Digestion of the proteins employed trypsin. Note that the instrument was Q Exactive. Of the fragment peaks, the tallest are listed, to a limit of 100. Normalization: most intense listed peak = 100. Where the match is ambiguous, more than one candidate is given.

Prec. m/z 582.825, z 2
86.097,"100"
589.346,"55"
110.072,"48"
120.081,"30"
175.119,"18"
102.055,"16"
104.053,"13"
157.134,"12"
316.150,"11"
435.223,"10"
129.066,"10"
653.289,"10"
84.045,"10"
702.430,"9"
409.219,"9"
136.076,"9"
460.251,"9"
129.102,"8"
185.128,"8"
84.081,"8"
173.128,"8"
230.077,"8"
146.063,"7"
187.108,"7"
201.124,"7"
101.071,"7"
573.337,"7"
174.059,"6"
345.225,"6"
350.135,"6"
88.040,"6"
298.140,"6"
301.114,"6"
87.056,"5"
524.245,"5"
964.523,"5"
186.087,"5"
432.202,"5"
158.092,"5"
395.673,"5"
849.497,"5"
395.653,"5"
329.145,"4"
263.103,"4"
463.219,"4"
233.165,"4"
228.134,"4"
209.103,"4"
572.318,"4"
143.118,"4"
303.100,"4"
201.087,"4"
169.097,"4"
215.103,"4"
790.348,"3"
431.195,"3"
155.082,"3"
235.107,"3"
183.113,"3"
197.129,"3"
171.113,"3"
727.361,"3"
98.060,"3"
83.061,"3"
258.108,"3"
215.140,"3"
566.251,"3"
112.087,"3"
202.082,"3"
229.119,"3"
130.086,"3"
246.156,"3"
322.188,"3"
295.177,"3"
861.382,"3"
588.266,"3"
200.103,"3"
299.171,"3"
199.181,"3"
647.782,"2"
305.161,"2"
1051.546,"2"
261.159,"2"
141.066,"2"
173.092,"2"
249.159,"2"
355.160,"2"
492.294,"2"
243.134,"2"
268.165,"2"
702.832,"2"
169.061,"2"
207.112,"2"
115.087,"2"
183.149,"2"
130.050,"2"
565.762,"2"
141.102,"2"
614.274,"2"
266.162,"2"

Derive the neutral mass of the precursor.
Subtract 1.00728 from the m/z and multiply the result by 2: 1163.635 Da.

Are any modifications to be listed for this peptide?
None.

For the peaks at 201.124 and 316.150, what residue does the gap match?
Here the gap is 115.026, a match for aspartate (D) with its residue mass of 115.027.

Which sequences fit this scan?
LSDFIPAVFR
Probability: 0.99

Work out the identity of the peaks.
86.097 immonium L/I; 88.040 immonium D; 112.087 immonium R-NH3; 120.081 immonium F; 141.102 PA-CO internal; 143.118 AV-CO internal; 158.092 y1-NH3; 169.097 PA internal; 171.113 AV internal; 173.128 a2; 175.119 y1; 183.113 b2-H2O; 201.124 b2; 233.165 FI-CO internal; 235.107 DF-CO internal; 261.159 FI internal; 263.103 DF internal; 268.165 PAV internal; 295.177 y5 2+; 298.140 b3-H2O; 305.161 y2-NH3; 316.150 b3; 322.188 y2; 350.135 SDF internal; 435.223 a4; 463.219 b4; 492.294 y4; 572.318 y5-NH3; 589.346 y5; 702.430 y6; 849.497 y7; 964.523 y8

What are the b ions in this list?
b2, b3 and b4.

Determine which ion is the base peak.
The peak at m/z 86.097 is assigned to immonium L/I, which represents the immonium ion of leucine or isoleucine.